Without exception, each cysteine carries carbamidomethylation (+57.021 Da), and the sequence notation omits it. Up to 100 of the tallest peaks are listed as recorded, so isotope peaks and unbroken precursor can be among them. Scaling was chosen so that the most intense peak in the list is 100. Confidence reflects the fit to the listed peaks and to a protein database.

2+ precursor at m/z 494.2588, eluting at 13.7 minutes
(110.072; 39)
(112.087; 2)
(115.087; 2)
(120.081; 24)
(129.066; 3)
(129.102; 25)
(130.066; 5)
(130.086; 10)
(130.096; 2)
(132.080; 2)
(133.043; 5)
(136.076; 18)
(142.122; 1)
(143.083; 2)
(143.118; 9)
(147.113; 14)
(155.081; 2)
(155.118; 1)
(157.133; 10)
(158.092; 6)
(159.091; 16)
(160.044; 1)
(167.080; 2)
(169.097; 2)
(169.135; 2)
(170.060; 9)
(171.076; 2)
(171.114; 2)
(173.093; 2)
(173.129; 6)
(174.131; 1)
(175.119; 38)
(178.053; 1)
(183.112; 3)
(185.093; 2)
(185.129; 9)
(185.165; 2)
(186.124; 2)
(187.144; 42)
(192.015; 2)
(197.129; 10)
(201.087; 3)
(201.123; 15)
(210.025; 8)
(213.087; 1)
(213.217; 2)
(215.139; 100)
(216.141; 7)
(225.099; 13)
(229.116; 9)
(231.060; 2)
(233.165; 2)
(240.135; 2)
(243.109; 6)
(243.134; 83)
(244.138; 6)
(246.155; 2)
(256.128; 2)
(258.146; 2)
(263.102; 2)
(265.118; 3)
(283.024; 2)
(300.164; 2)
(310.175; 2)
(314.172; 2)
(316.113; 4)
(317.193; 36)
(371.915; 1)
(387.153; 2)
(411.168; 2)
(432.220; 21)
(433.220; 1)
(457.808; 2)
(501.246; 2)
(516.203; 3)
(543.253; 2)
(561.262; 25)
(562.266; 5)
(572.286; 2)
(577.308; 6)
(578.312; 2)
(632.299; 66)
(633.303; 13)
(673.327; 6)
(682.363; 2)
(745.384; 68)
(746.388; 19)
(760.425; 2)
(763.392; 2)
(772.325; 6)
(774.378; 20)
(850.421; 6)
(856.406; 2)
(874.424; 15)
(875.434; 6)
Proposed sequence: LEIAEDAAR - very high, 99%
PTMs: none; Error: -0.2 ppm; Bond coverage: 8 of 8; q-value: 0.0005; Residues whose order the peaks leave open: none
Fragment annotation:
R-NH3 immonium 112.087
internal AA-CO 115.087
internal AA 143.083
internal IA-CO 157.133
y1-NH3 158.092
internal AE-CO 173.093
y1 175.119
internal IA 185.129
internal AE 201.087
a2 215.139
a2 13C 216.141
b2 243.134
b2 13C 244.138
y2 246.155
y3-NH3 300.164
internal EIA 314.172
internal AED 316.113
y3 317.193
internal AEDA 387.153
y4 432.220
y4 13C 433.220
y5-H2O 543.253
y5 561.262
y5 13C 562.266
y6 632.299
y6 13C 633.303
y7 745.384
y7 13C 746.388
y8 874.424
y8 13C 875.434

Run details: The digest was prepared with trypsin. Recorded on Q Exactive.